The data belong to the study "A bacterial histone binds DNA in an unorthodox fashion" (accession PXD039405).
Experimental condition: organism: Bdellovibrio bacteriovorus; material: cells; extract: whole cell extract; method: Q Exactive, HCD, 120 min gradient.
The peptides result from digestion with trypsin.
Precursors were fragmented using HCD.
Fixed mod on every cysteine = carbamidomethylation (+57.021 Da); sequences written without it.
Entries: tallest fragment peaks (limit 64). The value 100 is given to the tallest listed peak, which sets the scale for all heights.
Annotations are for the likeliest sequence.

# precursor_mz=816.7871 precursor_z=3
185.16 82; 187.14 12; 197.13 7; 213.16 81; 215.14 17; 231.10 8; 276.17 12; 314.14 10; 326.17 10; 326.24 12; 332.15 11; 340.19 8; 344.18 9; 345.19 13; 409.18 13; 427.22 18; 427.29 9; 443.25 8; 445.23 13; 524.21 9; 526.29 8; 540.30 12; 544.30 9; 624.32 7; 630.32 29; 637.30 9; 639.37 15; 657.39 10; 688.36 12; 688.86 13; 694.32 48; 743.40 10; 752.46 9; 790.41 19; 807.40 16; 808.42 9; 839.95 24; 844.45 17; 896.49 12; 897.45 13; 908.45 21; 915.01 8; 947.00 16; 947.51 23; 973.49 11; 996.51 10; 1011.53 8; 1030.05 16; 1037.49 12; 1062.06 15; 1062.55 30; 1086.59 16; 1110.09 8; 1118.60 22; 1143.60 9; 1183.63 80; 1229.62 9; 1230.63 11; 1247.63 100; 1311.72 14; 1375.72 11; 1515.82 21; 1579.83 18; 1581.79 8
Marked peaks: [(409.18, "y3 +M(ox)SR"), (524.21, "y4 +D"), (637.30, "y5 +L"), (694.32, "y6 +G"), (807.40, "y7 +L"), (908.45, "y8 +T"), (1037.49, "y9 +E"), (1247.63, "y11 +PL"), (624.32, "y11²⁺"), (1375.72, "y12 +K"), (688.36, "y12²⁺"), (1579.83, "y14 +GF"), (790.41, "y14²⁺"), (839.95, "y15²⁺ +V"), (896.49, "y16²⁺ +L"), (947.00, "y17²⁺ +T"), (1011.53, "y18²⁺ +E"), (1062.06, "y19²⁺ +T"), (1118.60, "y20²⁺ +L"), (213.16, "b2 +VL"), (326.24, "b3 +L"), (427.29, "b4 +T"), (657.39, "b6 +ET"), (345.19, "y3-CH4SO"), (630.32, "y6-CH4SO"), (743.40, "y7-CH4SO"), (844.45, "y8-CH4SO"), (973.49, "y9-CH4SO"), (1183.63, "y11-CH4SO"), (1229.62, "y11-H2O"), (1311.72, "y12-CH4SO"), (1515.82, "y14-CH4SO"), (915.01, "y17-CH4SO²⁺"), (1030.05, "y19-CH4SO²⁺"), (1086.59, "y20-CH4SO²⁺"), (1110.09, "y20-NH3²⁺"), (639.37, "b6-H2O"), (752.46, "b7-H2O"), (185.16, "a2"), (187.14, "int(LT-CO)"), (197.13, "int(LT-H2O)"), (215.14, "int(LT)"), (231.10, "int(TE)"), (276.17, "int(FK)"), (314.14, "int(TET-H2O)"), (326.17, "int(LTE-H2O)"), (332.15, "int(TET)"), (340.19, "int(PLE)"), (344.18, "int(LTE)"), (443.25, "int(ETLV)"), (688.86, "y12²⁺ M+1"), (947.51, "y17²⁺ M+1"), (1062.55, "y19²⁺ M+1"), (1230.63, "y11-H2O M+1")]
Match: VLLTETLVGFKPLETLGLDM(ox)SR (high, 99%)
Elemental formula: C110H186N26O34S
Mass error: +2.0 ppm
Cleavages seen: 16 of 21
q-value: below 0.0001
Species: Bdellovibrio bacteriovorus
Precursor neutral mass: 2447.339 Da
Residues whose order the peaks leave open: V1-L2, G9-F10, P12-L13, M20-R22